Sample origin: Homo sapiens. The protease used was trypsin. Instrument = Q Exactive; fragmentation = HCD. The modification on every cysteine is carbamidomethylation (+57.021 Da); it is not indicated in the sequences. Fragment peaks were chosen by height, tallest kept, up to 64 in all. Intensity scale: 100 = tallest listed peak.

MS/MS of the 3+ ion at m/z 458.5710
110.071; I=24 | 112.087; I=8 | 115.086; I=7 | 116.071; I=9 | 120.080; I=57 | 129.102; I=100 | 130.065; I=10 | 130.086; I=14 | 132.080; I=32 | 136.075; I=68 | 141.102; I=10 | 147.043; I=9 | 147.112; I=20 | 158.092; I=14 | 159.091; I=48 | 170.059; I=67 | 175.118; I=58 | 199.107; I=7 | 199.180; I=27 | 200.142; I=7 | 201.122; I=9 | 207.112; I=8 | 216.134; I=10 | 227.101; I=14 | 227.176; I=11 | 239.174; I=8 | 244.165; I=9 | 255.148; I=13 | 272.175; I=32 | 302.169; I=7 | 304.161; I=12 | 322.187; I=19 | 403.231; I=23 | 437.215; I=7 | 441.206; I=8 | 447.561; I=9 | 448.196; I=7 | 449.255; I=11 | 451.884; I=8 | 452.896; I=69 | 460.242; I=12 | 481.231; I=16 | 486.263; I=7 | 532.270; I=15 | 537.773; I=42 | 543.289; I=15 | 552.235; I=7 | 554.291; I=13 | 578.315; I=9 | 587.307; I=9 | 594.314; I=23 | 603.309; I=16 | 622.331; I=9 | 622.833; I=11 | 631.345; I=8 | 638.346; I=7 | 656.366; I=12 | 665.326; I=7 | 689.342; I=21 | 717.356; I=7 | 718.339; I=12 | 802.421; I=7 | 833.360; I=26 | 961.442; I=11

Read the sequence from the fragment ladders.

The uncharged mass of the precursor at m/z 458.5710 (3+) is 1372.691 Da.

y series from the C-terminal end, starting value H2O + H+ (19.018):
y1 175.118: +156.100 = R
y2 304.161: +129.043 = E
y3 403.231: +99.070 = V
y4 532.270: +129.039 = E
y5 603.309: +71.039 = A
y6 718.339: +115.030 = D
y7 833.360: +115.021 = D
From the last y ion to the intact peptide (MH+): 540.34 = an open gap

These steps get as far as <540.34>DDAEVER, leaving the gaps open.

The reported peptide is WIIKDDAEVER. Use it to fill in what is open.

540.34 = WIIK (calculated 540.342)
Calculated mass 1372.699 Da; observed 1372.691 Da.

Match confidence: 99%
Annotation: immonium R-17 112.087; y1-17 158.092; immonium W 159.091; y1 175.118; a2 272.175; y2 304.161; y3 403.231; precursor-17(3+) 452.896; y8(2+) 481.231; y4 532.270; y9(2+) 537.773; y10(2+) 594.314; y5 603.309; b5 656.366; y6 718.339; y7 833.360